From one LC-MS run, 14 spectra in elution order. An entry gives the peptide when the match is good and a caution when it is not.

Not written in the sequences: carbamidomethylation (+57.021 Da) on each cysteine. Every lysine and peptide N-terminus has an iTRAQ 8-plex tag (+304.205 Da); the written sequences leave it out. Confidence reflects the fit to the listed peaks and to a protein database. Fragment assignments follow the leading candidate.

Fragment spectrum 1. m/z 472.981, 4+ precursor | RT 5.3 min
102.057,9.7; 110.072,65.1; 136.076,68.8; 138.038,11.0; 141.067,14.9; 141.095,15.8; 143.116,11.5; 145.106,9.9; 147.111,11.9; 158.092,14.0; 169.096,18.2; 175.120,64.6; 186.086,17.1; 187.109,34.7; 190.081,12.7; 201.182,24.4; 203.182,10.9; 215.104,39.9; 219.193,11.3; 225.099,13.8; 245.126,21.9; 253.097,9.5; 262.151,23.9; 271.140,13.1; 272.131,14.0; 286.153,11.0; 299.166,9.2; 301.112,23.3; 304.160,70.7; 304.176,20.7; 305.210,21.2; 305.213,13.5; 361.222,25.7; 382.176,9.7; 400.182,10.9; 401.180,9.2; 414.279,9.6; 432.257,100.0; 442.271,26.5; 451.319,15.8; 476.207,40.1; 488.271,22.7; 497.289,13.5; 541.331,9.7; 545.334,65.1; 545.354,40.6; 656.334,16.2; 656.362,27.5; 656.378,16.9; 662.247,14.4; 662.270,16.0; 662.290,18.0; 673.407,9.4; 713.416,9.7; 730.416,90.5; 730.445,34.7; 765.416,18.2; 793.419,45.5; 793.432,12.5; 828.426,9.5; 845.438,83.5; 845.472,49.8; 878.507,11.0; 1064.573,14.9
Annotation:
175.120	y1+ +R
304.160	y2+ +E
476.207	y4+ +GN(deam)
662.270	y6+ +GE
442.271	b1+ +H
541.331	b2+ +V
656.362	b3+ +D
793.419	b4+ +H
1064.573	b7+ +ISA
158.092	y1-NH3+
286.153	y2-H2O+
401.180	y3-H2O+
488.271	b6-H2O++
110.072	immonium H
136.076	immonium Y
305.210	cleaved tag
ID: HVDHISAYGEGN(deam)ER
Confidence: confident, 99%

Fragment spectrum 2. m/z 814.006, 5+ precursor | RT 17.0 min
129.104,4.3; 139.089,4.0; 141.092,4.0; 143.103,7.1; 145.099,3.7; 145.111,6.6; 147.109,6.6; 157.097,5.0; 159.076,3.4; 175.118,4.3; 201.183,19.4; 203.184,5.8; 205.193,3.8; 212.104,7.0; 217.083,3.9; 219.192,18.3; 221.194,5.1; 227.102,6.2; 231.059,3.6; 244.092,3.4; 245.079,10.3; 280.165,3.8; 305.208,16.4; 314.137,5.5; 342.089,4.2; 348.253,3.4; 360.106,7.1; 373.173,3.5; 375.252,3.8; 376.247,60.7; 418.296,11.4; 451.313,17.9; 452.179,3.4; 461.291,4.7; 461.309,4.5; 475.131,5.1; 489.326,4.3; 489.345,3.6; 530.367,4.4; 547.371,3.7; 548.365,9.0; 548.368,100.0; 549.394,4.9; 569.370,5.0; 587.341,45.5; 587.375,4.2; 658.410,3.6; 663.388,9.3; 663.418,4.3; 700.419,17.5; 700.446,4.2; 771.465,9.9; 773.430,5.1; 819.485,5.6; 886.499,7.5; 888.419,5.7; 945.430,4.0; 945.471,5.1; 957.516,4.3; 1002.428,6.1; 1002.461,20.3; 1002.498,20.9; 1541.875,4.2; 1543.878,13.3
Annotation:
451.313	y1+ +K
548.368	y2+ +P
663.388	y3+ +D
819.485	y5+ +GV
376.247	b1+ +A
587.341	b3+ +PN
700.419	b4+ +L
771.465	b5+ +A
886.499	b6+ +N(deam)
957.516	b7+ +A
1543.878	b10+ +GPK
348.253	a1+
157.097	internal-GV
159.076	internal-TG
227.102	internal-PE
231.059	internal-DD
244.092	internal-QD
587.375	internal-GPK
658.410	internal-AGPK
305.208	cleaved tag
ID: APNLAN(deam)AGPKPESSSVAQDDEDVDETGVDPK
Confidence: fairly confident, 90%

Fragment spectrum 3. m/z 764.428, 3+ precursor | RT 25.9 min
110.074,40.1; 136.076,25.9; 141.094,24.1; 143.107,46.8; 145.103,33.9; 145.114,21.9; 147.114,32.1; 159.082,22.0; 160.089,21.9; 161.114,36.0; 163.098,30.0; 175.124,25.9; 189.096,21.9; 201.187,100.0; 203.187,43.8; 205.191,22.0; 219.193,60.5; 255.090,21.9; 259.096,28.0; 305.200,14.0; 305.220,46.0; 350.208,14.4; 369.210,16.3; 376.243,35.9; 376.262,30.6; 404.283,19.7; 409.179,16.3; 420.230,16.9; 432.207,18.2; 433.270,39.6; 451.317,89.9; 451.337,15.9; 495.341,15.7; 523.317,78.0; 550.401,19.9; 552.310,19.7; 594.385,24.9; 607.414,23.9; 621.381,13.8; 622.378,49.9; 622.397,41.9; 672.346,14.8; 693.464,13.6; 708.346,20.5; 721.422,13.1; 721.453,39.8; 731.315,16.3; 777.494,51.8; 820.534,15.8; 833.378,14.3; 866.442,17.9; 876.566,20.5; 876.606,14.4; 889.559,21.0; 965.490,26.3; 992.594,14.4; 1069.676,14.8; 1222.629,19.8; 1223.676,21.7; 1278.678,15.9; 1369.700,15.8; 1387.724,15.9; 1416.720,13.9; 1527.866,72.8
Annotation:
451.317	y1+ +K
607.414	y3+ +GV
876.566	y6+ +VGL
376.243	b1+ +A
523.317	b2+ +F
622.378	b3+ +V
721.453	b4+ +V
820.534	b5+ +V
1278.678	b10+
594.385	a3+
693.464	a4+
409.179	internal-N(deam)GHV
110.074	immonium H
ID: AFVVVGDNN(deam)GHVGLGVK
Confidence: leaning, 75%
Alternatives: AFVVVGDN(deam)NGHVGLGVK, doubtful, 15%

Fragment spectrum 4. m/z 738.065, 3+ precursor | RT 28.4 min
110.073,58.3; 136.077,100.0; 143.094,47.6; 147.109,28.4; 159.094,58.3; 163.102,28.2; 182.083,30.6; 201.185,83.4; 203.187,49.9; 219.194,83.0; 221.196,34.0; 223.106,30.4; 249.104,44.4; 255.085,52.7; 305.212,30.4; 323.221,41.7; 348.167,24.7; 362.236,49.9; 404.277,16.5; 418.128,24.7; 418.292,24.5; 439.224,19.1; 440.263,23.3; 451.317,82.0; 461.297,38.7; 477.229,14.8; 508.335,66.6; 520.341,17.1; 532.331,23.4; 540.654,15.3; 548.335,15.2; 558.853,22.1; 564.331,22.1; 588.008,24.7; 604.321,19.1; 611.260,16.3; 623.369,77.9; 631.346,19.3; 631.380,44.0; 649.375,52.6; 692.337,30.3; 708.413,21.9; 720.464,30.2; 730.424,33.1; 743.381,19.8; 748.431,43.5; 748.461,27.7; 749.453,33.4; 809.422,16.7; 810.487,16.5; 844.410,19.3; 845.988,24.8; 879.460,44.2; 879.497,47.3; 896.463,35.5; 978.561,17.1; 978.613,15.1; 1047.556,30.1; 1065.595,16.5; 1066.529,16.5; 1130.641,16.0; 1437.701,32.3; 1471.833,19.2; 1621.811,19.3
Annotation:
451.317	y1+ +K
508.335	y2+ +G
623.369	y3+ +N(deam)
896.463	y5+ +SW
362.236	b1+ +G
461.297	b2+ +V
548.335	b3+ +S
649.375	b4+ +T
748.461	b5+ +V
879.497	b6+ +M
978.561	b7+ +V
1065.595	b8+ +S
879.460	y5-NH3+
631.380	b4-H2O+
520.341	a3+
136.077	immonium Y
159.094	immonium W
305.212	cleaved tag
ID: GVSTVMVSYSSWN(deam)GK as its M+1 isotope
Confidence: fairly confident, 90%

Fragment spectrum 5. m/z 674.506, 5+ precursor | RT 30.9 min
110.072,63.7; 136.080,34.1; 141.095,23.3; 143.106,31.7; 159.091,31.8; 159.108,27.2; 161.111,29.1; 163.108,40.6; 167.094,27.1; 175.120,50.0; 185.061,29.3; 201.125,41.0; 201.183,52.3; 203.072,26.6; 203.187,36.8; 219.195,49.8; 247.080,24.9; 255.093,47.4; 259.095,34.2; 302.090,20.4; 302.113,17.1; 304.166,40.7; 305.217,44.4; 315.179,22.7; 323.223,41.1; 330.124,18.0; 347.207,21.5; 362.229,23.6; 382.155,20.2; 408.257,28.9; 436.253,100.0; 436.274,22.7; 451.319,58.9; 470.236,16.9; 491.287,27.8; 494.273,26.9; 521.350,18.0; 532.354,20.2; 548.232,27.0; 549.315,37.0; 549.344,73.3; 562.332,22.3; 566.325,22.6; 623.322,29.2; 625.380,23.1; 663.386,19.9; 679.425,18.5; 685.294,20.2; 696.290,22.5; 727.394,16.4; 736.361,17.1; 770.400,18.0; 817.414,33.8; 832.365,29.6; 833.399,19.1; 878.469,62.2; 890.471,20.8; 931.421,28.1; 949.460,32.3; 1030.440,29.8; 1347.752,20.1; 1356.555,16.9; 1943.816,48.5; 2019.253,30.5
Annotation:
175.120	y1+ +R
304.166	y2+ +E
548.232	y4+ +DE
832.365	y6+ +HF
931.421	y7+ +V
1943.816	y16+
436.253	b1+ +M
549.344	b2+ +L
878.469	b5+ +VDD
408.257	a1+
521.350	a2+
110.072	immonium H
305.217	cleaved tag
ID: MLVDDAMDIDNSEGRNPEEVHFDEER as its M+2 isotope
Confidence: tentative, 55%
Alternatives: MLVDDAMDIDN(deam)SEGRNPEEVHFDEER as its M+1 isotope, doubtful, 25%; MLVDDAMDIDNSEGRN(deam)PEEVHFDEER as its M+1 isotope, doubtful, 10%
The extra dalton could be deamidation or an isotope peak.

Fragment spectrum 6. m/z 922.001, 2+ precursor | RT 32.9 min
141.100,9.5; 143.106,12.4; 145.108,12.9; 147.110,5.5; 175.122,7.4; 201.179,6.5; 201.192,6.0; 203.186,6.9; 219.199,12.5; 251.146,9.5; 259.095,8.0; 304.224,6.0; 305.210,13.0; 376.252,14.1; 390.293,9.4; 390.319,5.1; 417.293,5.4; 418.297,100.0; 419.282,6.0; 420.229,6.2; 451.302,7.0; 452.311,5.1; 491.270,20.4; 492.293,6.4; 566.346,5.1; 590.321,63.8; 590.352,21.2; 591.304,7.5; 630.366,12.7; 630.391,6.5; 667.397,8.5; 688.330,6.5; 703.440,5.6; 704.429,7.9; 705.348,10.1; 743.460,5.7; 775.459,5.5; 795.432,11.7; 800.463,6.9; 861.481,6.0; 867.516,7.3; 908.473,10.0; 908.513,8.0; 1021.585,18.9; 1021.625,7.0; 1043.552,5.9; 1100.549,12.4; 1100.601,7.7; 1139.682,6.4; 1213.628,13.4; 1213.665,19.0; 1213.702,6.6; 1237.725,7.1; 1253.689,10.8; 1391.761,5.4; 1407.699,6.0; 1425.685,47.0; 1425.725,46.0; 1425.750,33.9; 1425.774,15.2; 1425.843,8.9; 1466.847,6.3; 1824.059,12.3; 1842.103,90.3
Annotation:
175.122	y1+ +R
590.321	y6+
705.348	y7+ +N(deam)
1043.552	y11+
1100.549	y12+ +G
1213.665	y13+ +L
1425.725	y15+ +PD
418.297	b1+ +L
630.366	b3+ +PD
743.460	b4+ +L
800.463	b5+ +G
1253.689	b10+
688.330	y7-NH3+
1407.699	y15-H2O+
390.293	a1+
305.210	cleaved tag
ID: LPDLGPIGAN(deam)GLASSR
Confidence: leaning, 80%

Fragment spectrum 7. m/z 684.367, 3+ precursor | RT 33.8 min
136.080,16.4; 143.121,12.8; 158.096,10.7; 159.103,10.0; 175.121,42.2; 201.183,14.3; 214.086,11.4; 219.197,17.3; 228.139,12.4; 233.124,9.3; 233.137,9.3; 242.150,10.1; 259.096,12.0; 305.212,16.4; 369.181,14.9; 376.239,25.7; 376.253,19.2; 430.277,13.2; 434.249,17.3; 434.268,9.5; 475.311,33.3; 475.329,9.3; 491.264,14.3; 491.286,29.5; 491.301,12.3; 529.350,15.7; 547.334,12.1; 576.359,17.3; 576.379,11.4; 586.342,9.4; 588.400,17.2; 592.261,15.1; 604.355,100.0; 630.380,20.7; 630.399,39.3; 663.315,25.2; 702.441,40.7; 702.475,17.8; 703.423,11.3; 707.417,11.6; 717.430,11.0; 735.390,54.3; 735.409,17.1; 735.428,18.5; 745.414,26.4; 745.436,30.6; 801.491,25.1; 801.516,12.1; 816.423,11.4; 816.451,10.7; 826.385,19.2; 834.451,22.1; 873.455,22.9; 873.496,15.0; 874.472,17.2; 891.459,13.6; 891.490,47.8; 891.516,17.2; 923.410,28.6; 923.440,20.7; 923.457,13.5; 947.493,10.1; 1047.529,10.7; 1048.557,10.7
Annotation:
175.121	y1+ +R
592.261	y6+
663.315	y7+ +A
826.385	y8+ +Y
923.410	y9+ +P
376.253	b1+ +A
475.311	b2+ +V
588.400	b3+ +I
702.441	b4+ +N
801.516	b5+ +V
305.212	cleaved tag
ID: AVINVIVDPYAGSESGR
Confidence: fairly confident, 95%

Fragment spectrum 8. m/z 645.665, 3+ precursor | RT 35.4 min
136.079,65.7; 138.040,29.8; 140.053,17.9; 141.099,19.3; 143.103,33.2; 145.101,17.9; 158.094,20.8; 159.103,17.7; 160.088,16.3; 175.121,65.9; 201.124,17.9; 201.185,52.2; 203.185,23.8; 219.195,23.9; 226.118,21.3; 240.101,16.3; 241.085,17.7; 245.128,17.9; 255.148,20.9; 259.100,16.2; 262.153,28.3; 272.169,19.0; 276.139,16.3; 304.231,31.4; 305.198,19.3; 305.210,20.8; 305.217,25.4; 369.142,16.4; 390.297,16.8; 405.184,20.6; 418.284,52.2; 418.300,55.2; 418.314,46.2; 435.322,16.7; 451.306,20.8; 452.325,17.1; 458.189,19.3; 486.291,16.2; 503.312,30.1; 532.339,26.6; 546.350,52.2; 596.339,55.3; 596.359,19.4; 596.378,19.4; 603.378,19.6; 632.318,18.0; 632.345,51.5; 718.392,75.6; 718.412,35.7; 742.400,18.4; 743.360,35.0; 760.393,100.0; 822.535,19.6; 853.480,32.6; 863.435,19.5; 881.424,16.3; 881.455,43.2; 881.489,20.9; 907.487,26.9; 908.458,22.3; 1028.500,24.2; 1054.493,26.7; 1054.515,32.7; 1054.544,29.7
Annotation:
175.121	y1+ +R
262.153	y2+ +S
632.345	y5+ +EQL
760.393	y6+ +Q
907.487	y7+ +F
1054.544	y8+ +F
418.300	b1+ +L
546.350	b2+ +Q
603.378	b3+ +G
718.412	b4+ +N(deam)
881.455	b5+ +Y
158.094	y1-NH3+
245.128	y2-NH3+
742.400	y6-H2O+
743.360	y6-NH3+
390.297	a1+
853.480	a5+
136.079	immonium Y
305.217	cleaved tag
ID: LQGN(deam)YFFQEQLSR
Confidence: confident, 99%

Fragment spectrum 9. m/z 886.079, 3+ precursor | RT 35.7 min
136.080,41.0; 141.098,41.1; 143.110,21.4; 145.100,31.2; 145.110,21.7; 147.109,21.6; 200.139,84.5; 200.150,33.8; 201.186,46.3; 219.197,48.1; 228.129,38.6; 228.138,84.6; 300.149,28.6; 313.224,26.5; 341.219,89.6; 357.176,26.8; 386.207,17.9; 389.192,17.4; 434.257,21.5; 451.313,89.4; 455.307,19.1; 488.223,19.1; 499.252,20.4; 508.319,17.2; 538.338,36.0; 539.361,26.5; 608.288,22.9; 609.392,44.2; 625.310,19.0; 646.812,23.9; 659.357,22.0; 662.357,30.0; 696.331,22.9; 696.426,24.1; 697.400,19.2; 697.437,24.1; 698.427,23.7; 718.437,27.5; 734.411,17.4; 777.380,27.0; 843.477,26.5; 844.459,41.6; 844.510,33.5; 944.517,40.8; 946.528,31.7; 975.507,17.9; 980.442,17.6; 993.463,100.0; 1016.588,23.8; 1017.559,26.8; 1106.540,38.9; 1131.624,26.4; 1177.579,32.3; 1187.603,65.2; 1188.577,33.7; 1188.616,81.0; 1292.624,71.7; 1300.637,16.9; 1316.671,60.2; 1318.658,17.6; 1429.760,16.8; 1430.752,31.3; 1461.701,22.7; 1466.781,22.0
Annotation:
434.257	b1+ +E
662.357	b3+ +VE
777.380	b4+ +D
993.463	b6+ +SE
1106.540	b7+ +L
1177.579	b8+ +A
1292.624	b9+ +D
ID: EVEDSELADVAAVSAGNNYEVGN
Confidence: leaning, 80%

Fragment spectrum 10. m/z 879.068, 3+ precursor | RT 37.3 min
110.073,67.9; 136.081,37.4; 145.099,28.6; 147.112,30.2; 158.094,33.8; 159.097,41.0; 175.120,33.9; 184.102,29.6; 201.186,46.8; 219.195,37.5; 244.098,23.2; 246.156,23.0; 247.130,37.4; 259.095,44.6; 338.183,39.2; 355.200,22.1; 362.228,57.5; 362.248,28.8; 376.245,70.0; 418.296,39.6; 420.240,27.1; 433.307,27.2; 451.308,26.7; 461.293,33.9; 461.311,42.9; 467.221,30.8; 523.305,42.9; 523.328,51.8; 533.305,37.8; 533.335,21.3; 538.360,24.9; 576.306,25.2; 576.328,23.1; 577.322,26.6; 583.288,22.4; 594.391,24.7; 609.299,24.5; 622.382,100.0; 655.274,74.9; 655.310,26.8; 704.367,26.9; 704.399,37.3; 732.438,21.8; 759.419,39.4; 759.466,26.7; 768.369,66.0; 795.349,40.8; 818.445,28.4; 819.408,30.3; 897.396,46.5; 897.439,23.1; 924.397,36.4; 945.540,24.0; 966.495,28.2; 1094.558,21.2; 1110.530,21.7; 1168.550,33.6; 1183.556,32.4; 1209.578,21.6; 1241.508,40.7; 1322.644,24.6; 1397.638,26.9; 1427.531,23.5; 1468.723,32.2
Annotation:
175.120	y1+ +R
338.183	y2+ +Y
467.221	y3+ +E
655.274	y5+ +GM
768.369	y6+ +I
897.396	y7+ +E
1168.550	y10+ +GTL
362.228	b1+ +G
461.311	b2+ +V
576.328	b3+ +D
704.399	b4+ +Q
819.408	b5+ +N(deam)
966.495	b6+ +F
1094.558	b7+ +Q
1209.578	b8+ +D
158.094	y1-NH3+
433.307	a2+
ID: GVDQN(deam)FQDEEGTLEIGMEYR
Confidence: confident, 98%

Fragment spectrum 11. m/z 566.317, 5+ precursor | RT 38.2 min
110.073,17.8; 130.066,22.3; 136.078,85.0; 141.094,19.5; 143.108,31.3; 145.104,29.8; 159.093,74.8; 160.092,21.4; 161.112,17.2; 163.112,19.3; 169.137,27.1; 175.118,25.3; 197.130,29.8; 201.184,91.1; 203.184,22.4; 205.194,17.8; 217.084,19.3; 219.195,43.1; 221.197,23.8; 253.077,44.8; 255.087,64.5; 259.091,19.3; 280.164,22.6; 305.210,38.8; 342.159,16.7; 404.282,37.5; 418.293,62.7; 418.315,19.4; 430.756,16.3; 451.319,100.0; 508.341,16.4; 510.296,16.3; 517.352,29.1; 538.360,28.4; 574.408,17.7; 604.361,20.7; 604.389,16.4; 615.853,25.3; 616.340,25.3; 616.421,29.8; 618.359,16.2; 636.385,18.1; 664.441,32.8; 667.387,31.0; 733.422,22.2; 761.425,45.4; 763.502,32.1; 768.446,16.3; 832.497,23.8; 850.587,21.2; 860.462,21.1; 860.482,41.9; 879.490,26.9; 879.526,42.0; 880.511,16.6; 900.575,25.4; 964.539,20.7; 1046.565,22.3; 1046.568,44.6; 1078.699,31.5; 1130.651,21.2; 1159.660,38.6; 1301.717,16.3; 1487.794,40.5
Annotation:
451.319	y1+ +K
538.360	y2+ +S
667.387	y3+ +E
768.446	y4+ +T
761.425	b4+
860.482	b5+ +V
430.756	b5++
1046.568	b6+ +W
1159.660	b7+ +L
615.853	b8++ +A
1301.717	b9+ +A
1487.794	b11+ +EG
832.497	a5+
136.078	immonium Y
159.093	immonium W
ID: RADNVWLAAEGVYLPVTESK as its M+1 isotope
Confidence: confident, 99%

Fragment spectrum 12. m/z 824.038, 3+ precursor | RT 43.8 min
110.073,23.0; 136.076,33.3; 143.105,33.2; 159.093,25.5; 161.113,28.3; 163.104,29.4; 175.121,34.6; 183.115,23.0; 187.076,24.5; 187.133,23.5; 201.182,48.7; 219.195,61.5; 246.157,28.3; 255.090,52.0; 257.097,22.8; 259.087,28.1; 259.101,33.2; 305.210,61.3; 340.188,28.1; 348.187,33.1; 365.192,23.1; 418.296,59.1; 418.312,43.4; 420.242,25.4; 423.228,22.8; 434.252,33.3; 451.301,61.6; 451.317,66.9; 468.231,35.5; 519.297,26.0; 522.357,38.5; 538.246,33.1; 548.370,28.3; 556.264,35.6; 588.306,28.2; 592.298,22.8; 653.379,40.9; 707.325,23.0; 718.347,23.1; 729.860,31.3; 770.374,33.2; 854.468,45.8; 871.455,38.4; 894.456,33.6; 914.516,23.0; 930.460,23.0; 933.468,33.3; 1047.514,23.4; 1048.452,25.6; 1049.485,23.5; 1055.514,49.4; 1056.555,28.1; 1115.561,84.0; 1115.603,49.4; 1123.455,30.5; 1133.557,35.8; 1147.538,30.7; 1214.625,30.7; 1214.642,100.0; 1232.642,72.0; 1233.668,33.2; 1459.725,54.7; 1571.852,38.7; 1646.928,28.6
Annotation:
175.121	y1+ +R
246.157	y2+ +A
770.374	y6+
1147.538	y9+ +VYD
420.242	b1+ +D
592.298	b3+ +GD
707.325	b4+ +D
1123.455	b8+
729.860	y12-H2O++
136.076	immonium Y
ID: DGDDGTEEVTVYDYFVN(deam)AR
Confidence: tentative, 55%

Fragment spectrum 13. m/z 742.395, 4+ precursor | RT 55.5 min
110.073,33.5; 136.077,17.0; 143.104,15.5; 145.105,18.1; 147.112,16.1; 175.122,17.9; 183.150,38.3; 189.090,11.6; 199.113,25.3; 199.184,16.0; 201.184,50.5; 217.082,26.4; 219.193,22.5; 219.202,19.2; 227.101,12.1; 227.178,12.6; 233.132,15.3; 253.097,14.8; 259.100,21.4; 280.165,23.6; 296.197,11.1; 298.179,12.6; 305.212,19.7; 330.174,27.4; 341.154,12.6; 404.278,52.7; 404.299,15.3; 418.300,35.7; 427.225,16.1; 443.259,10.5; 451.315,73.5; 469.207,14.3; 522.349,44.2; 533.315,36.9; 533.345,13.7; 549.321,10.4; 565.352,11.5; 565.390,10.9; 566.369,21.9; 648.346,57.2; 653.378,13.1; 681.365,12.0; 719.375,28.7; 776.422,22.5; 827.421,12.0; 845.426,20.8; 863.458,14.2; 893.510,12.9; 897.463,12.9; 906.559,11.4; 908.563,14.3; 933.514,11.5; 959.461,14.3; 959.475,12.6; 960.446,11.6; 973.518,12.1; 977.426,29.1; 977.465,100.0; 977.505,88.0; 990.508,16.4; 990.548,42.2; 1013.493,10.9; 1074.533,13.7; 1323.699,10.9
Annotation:
451.315	y1+ +K
522.349	y2+ +A
893.510	y5+ +ENQ
990.548	y6+ +P
404.278	b1+ +V
533.315	b2+ +E
648.346	b3+ +N(deam)
719.375	b4+ +A
776.422	b5+ +G
863.458	b6+ +S
977.465	b7+ +N
1074.533	b8+ +P
973.518	y6-NH3+
845.426	b6-H2O+
959.475	b7-H2O+
960.446	b7-NH3+
259.100	internal-GSN
653.378	internal-PISEIL
305.212	cleaved tag
ID: VEN(deam)AGSNPISEILLSFPENQAK
Confidence: confident, 99%

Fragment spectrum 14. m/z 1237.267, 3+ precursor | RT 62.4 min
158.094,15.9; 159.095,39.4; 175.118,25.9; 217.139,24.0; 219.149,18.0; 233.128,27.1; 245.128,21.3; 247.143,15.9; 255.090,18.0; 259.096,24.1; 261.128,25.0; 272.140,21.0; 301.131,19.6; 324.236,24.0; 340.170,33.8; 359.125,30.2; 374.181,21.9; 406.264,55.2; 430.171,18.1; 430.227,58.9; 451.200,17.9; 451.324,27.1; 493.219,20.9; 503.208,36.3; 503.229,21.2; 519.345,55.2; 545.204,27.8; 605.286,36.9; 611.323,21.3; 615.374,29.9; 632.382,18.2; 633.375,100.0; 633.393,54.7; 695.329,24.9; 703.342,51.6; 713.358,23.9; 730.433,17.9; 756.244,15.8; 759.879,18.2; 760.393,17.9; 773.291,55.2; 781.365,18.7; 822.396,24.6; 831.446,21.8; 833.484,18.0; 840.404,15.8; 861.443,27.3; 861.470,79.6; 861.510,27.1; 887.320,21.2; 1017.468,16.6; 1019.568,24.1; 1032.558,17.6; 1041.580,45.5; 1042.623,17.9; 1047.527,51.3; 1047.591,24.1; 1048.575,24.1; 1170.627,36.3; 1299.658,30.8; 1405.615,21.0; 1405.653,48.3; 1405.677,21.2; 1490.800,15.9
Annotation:
175.118	y1+ +R
831.446	y7+
1041.580	y9+ +PL
1170.627	y10+ +E
1299.658	y11+ +E
406.264	b1+ +T
519.345	b2+ +I
633.393	b3+ +N
730.433	b4+ +P
861.470	b5+ +M
1405.677	b9+
158.094	y1-NH3+
272.140	y2-H2O+
615.374	b3-H2O+
833.484	a5+
430.171	internal-WNE
503.208	internal-EPFE
773.291	internal-PMWNED
ID: TINPMWNEDLMFVAAEPFEEPLVLTVEDR
Confidence: tentative, 45%
Alternatives: TINPMWNEDLMFVAAEPFEEPLILSVEDR, tentative, 45%
More than one sequence is compatible with the scan.

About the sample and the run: The specimen is from Arachis hypogaea. Experimental condition: run type: fraction series; material: shell; extract: high-pH reversed-phase peptide fraction; itraq channels: mixed treatment conditions. The digest was prepared with trypsin. Run on TripleTOF 5600.